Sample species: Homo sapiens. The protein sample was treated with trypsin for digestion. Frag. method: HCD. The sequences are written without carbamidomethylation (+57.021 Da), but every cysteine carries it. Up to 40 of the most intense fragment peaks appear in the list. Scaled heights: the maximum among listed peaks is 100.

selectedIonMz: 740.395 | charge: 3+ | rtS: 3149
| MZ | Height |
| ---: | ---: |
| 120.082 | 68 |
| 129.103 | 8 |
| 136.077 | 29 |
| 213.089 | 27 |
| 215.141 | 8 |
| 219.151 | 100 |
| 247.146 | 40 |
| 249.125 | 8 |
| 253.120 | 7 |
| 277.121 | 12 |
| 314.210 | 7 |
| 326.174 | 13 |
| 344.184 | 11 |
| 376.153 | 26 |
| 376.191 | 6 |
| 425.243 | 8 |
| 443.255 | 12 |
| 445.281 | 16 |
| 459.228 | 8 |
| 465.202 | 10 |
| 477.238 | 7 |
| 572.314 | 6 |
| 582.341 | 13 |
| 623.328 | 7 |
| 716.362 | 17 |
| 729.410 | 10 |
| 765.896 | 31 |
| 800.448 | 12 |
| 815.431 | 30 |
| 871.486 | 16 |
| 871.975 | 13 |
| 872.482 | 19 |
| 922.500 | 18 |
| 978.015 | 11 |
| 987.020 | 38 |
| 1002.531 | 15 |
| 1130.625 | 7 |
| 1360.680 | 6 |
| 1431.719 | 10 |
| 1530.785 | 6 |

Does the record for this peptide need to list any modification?
No, none.

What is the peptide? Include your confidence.
FVETLVVADDKMAAFHGAGLK (0.99)

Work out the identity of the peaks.
219.15 = a2+ | 120.08 = immonium F | 247.15 = b2+ | 987.02 = y19++ | 765.90 = y15++ | 815.43 = y16++ | 872.48 = y17++ isotope | 922.50 = y18++ | 716.36 = y14++ | 871.49 = y9+ | 445.28 = y5+ | 1002.53 = y10+ | 871.98 = y17++ | 326.17 = int ETL-H2O | 582.34 = y6+ | 443.26 = int VETL | 800.45 = y8+ | 344.18 = int ETL | 978.02 = y19-H2O++ | 1431.72 = y14+ | 729.41 = y7+ | 129.10 = y1-H2O+ | 459.23 = b4-H2O+ | 215.14 = int TL | 477.24 = b4+ | 623.33 = y12++ | 314.21 = int TLV | 1130.63 = y11+ | 1360.68 = y13+ | 1530.79 = y15+ | 376.19 = b3+ | 572.31 = b5-H2O+

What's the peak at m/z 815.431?
It is y16++ at m/z 815.431: the last 16 residues (VVADDKMAAFHGAGLK), charge 2+.

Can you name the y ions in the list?
y5, y6, y7, y8, y9, y10, y11, y12, y13, y14, y15, y16, y17, y18 and y19.

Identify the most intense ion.
m/z 219.151 is labelled a2+, which refers to the first 2 residues (FV), charge 1+, minus CO.

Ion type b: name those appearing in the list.
b2, b3 and b4.